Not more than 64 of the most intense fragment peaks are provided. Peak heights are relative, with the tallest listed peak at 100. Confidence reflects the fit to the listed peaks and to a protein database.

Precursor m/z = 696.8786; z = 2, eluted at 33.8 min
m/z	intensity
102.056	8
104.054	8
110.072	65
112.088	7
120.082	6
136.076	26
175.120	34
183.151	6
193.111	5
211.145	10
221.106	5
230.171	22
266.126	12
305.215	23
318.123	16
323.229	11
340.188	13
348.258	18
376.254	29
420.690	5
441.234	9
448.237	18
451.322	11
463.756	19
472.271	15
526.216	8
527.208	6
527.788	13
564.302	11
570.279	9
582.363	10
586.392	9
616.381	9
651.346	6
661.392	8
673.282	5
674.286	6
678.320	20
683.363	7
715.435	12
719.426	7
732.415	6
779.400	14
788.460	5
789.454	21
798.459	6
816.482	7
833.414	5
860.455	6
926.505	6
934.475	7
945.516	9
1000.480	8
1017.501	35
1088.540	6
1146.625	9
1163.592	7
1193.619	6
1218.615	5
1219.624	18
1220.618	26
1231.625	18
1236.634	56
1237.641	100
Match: [TMTpro]-APLETELC[Carbamidomethyl]R (0.99)
Precursor error: +1.7 ppm
Cleavages seen: 6 of 8
From protein: Thyroid hormone receptor interactor 11 (Trip11, B2RY51)
Precursor neutral mass: 1391.743 Da
Residues the ladder does not order: P2-L3, L7-C8
Explained peaks:
102.056 imm(E)
112.088 imm(R-NH3)
175.120 y1
305.215 tag ion
318.123 y2-NH3
340.188 internal-PLE
348.258 a1
376.254 b1
441.234 internal-PLET
448.237 y3
570.279 internal-PLETE
586.392 b3
678.320 y5
683.363 internal-PLETEL
715.435 b4
798.459 b5-H2O
816.482 b5
945.516 b6
1000.480 y8-NH3
1017.501 y8

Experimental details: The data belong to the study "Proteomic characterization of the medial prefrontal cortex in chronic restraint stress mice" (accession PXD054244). The analysed material came from Mus musculus. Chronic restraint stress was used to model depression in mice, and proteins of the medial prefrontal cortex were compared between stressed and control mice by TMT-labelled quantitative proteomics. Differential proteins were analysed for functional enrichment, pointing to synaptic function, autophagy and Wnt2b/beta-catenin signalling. Sample conditions: material: medial prefrontal cortex. Peptides were generated by digestion with trypsin. Mass spectrometer used: Orbitrap Fusion Lumos.